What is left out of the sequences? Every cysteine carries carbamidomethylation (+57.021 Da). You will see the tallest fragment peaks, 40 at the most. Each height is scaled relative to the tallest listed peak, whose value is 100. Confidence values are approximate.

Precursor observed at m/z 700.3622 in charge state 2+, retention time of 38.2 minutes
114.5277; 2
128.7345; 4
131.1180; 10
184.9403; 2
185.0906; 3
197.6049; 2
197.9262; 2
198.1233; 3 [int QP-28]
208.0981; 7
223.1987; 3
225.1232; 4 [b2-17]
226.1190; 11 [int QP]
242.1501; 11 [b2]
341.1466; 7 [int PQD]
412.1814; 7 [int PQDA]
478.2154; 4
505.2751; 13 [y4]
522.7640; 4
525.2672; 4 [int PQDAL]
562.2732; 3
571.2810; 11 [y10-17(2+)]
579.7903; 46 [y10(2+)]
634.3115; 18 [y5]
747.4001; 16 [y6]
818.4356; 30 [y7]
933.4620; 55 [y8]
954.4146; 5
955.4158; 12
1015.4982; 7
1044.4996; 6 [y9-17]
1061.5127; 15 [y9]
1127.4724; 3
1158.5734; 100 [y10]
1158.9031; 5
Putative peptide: LQPQDALETQTR
Certainty: very strong
Other candidates: none close
Calculated mass: 1398.7103 Da | Matched intensity: 82% | Backbone bonds with an ion: 7 of 11 | Source protein: mRNA cap guanine-N(7) methyltransferase (Rnmt, Q5U2U7) | Protein positions: 110-121 | Order taken from the database: L1-Q2, T9-R12

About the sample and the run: organism=Rattus norvegicus. Digested with trypsin. The measurements used Orbitrap Exploris 480 as the mass spectrometer and HCD for fragmentation.